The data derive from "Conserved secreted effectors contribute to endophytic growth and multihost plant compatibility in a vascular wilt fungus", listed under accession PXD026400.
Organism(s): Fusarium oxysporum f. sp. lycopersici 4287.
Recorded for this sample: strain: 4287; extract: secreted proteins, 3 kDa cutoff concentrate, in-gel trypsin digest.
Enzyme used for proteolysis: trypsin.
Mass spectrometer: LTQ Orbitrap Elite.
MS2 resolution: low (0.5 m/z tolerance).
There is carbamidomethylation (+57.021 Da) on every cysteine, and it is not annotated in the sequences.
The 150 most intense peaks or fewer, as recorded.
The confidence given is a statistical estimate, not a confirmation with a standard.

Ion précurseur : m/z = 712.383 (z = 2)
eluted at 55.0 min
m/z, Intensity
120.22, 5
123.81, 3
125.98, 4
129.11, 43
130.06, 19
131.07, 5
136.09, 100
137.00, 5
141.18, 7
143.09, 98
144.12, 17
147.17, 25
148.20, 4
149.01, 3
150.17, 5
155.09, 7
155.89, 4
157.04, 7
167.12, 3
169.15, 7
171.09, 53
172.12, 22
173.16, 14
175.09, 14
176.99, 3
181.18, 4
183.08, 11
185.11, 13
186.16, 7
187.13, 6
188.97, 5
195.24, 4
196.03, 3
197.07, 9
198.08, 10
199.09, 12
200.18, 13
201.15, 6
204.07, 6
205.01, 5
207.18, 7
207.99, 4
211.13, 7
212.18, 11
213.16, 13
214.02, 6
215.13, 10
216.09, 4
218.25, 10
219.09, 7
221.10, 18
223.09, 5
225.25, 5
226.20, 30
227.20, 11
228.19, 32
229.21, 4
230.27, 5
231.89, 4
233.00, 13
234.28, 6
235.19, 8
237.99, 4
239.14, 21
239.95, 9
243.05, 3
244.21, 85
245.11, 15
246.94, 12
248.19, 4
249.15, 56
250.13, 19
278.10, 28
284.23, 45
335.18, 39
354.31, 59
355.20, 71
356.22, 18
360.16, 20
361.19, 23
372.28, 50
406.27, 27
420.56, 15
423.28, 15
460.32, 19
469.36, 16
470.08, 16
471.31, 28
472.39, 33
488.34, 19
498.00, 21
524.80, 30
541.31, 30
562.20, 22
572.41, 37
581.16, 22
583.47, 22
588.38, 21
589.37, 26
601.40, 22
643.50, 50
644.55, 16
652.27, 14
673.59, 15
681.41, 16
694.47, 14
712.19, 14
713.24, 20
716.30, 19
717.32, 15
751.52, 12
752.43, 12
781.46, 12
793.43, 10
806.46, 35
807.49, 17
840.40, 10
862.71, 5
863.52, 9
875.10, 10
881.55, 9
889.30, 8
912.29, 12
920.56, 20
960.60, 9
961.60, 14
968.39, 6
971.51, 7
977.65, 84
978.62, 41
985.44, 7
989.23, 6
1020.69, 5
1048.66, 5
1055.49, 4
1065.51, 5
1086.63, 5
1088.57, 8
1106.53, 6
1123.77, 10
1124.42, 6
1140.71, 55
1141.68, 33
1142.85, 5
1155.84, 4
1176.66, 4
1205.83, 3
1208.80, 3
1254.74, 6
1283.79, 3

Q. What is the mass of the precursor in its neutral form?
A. 1422.751 Da, from (m/z − 1.00728) × 2.

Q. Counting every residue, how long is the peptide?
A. It contains 13 residues.

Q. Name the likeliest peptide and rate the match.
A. GIIYGNYATVQPK (0.99)

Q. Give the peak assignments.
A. 136.09: Y immonium | 143.09: a2 | 244.21: y2 | 977.65: y9 | 355.20: y3-NH3 | 354.31: y3-H2O | 1140.71: y10 | 171.09: b2 | 372.28: y3 | 643.50: y6 | 284.23: b3 | 129.11: y1-H2O | 978.62: y9 iso1 | 572.41: y5 | 806.46: y7 | 1141.68: y10 iso1 | 226.20: y2-H2O | 471.31: y4 | 147.17: y1 | 601.40: b6-NH3 | 920.56: y8 | 356.22: y3-NH3 iso1 | 807.49: y7 iso1 | 644.55: y6 iso1 | 781.46: b7

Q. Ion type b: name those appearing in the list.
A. b2, b3 and b7.

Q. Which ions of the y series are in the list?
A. y1, y2, y3, y4, y5, y6, y7, y8, y9 and y10.